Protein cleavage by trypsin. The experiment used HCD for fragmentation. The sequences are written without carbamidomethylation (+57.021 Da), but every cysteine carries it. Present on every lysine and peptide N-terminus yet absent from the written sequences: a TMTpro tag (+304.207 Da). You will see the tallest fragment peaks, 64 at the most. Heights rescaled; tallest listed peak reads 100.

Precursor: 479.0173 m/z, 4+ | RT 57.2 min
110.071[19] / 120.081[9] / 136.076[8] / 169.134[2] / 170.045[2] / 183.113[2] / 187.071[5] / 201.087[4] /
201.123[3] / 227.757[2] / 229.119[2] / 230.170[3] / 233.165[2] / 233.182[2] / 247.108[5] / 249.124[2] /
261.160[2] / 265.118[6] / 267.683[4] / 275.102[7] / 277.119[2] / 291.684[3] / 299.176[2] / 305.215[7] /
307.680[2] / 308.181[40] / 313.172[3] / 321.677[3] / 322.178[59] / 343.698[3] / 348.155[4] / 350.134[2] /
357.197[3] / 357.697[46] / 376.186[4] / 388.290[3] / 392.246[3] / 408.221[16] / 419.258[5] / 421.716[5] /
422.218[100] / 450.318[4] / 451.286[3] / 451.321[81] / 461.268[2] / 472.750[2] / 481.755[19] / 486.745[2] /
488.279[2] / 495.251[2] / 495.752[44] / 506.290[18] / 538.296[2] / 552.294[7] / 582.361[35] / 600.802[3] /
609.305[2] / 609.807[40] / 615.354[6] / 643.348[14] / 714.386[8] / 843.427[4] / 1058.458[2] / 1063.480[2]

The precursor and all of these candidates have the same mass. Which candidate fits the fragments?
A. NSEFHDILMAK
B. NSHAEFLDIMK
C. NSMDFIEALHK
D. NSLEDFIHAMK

Option B, NSHAEFLDIMK.

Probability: 0.99
Peak annotations: 110.07 (immonium H) | 120.08 (immonium F) | 201.09 (int. AE) | 201.12 (int. LD-CO) | 229.12 (int. LD) | 233.17 (int. FL-CO) | 249.12 (int. EF-CO) | 261.16 (int. FL) | 277.12 (int. EF) | 291.68 (y2++) | 305.22 (whole tag) | 313.17 (b3-H2O++) | 322.18 (b3++) | 348.16 (int. AEF) | 357.70 (b4++) | 376.19 (int. FLD) | 419.26 (b1) | 422.22 (b5++) | 451.32 (y1) | 486.75 (b6-H2O++) | 488.28 (b2-H2O) | 495.75 (b6++) | 506.29 (b2) | 552.29 (b7++) | 582.36 (y2) | 600.80 (b8-H2O++) | 609.81 (b8++) | 615.35 (a3) | 643.35 (b3) | 714.39 (b4) | 843.43 (b5)